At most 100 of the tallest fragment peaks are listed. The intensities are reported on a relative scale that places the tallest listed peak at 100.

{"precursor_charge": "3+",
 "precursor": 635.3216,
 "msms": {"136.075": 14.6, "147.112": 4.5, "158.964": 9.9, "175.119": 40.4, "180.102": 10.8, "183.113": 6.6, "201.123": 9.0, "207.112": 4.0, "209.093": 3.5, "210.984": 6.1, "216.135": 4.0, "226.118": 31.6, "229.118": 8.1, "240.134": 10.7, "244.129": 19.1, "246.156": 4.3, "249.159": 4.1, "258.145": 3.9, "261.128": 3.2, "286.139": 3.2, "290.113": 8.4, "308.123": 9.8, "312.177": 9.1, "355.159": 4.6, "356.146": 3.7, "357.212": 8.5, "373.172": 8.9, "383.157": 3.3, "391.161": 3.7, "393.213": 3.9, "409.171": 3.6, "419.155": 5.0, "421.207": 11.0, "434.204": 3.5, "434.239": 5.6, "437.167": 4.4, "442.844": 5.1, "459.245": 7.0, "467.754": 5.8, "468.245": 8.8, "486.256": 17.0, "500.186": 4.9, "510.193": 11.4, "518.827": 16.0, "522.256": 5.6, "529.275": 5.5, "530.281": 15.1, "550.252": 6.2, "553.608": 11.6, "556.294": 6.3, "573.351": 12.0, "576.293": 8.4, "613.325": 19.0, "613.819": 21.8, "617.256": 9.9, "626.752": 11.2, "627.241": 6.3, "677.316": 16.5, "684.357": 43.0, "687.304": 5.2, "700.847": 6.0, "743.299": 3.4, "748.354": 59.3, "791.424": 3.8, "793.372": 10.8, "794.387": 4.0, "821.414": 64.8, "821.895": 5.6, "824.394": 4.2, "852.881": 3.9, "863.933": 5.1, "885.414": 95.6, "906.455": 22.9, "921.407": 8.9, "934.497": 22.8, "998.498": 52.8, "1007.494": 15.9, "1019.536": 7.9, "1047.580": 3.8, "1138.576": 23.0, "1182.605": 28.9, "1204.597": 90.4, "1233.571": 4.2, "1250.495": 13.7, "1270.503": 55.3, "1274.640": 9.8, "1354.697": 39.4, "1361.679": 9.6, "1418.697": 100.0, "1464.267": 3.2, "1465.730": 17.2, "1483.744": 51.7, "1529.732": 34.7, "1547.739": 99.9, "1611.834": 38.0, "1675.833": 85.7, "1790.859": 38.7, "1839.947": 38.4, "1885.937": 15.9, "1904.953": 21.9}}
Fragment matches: {"175.119": "y1", "312.177": "y2", "459.245": "y3", "530.281": "y4", "677.316": "y5", "748.354": "y6", "885.414": "y7", "998.498": "y8", "556.294": "y9^2", "1274.640": "y10", "1361.679": "y11", "1418.697": "y12", "1547.739": "y13", "1675.833": "y14", "1790.859": "y15", "229.118": "b2", "357.212": "b3", "486.256": "b4", "793.372": "b7", "906.455": "b8", "1019.536": "b9", "684.357": "y6-64", "821.414": "y7-64", "934.497": "y8-64", "1047.580": "y9-64", "1354.697": "y12-64", "700.847": "y12-18^2", "1483.744": "y13-64", "1529.732": "y13-18", "1611.834": "y14-64", "468.245": "b4-18", "201.123": "a2", "216.135": "int. DK-28", "240.134": "int. KE-18", "244.129": "int. DK", "258.145": "int. KE", "290.113": "int. GSY-18", "308.123": "int. GSY", "355.159": "int. DKE-18", "373.172": "int. DKE", "421.207": "int. GSYI", "437.167": "int. EGSY", "136.075": "imm(Y)"}
Best match: LDKEGSYIIHAM(ox)AFHR
Confidence: 99%
Mods: oxidation on M12
Chemical formula: C85H130N24O24S
Calculated monoisotopic mass: 1902.9411 Da
Bonds covered: 15 of 15
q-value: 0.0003
Measured neutral mass: 1902.943 Da
Residues the ladder does not order: none

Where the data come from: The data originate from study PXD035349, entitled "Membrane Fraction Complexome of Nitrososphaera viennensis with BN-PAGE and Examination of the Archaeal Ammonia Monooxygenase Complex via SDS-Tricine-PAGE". Organism(s): Nitrososphaera viennensis EN76. Conditions of this sample: strain: EN76; material: membrane fraction; medium: freshwater medium with ammonium chloride and pyruvate; setting: continuous bioreactor culture; extract: n-dodecyl-beta-D-maltoside solubilised membrane proteins, gel bands. Cleaved with trypsin. MS instrument: Q Exactive HF. Note that fragments of known charge are reported as if singly charged.